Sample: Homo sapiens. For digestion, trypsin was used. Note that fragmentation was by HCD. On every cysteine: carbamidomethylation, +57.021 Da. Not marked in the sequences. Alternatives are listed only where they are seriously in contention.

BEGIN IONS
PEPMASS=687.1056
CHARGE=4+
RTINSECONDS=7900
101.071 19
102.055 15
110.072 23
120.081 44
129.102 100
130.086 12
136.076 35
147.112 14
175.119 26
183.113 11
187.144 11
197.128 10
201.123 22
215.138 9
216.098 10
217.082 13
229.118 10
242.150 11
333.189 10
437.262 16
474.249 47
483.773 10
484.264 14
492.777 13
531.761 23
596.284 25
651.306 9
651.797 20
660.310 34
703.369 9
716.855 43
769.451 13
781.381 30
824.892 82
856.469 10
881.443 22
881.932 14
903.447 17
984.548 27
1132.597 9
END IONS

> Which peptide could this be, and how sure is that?
KIRELESQISELQEDLESERASR - 0.99

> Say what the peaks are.
- 175.119: y1
- 333.189: y3
- 474.249: y8 2+
- 531.761: y9 2+
- 596.284: y10 2+
- 660.310: y11 2+
- 716.855: y12 2+
- 781.381: y13 2+
- 824.892: y14 2+
- 881.443: y15 2+
- 769.451: b6
- 984.548: b8
- 492.777: b8 2+
- 651.306: y11-H2O 2+
- 651.797: y11-NH3 2+
- 483.773: b8-H2O 2+
- 484.264: b8-NH3 2+
- 183.113: internal IS-H2O
- 201.123: internal IS
- 216.098: internal SQ
- 217.082: internal ES
- 229.118: internal DL
- 242.150: internal QI
- 101.071: Imm-Q
- 102.055: Imm-E

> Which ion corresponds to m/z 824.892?
m/z 824.892: y14 2+, the last 14 residues (SELQEDLESERASR), charge 2+.

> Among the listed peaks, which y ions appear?
y1, y3, y8, y9, y10, y11, y12, y13, y14 and y15.

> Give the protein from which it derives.
Myosin-9 (MYH9, P35579), residues 1105 to 1127.